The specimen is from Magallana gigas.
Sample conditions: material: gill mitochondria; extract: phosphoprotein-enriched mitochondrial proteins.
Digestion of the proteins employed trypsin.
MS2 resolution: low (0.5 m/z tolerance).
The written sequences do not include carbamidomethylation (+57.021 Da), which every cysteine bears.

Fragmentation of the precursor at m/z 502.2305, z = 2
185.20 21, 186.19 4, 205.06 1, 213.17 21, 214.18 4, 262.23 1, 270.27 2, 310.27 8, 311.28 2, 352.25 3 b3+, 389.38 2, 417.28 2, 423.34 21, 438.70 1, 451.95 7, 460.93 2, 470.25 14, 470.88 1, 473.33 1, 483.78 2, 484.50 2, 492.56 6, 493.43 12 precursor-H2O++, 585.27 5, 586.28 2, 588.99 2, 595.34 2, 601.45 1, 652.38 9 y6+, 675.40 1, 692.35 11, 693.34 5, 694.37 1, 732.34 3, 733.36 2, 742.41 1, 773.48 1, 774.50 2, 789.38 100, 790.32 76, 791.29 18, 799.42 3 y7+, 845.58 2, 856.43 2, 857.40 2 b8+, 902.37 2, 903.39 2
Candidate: M[Oxidation]GFGSFVDK
Chance of being right: 90%
Calculated mass: 1002.4481 Da
Precursor mass error: -1.6 ppm
Share of listed intensity explained: 7%
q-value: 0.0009
Measured neutral mass: 1002.446 Da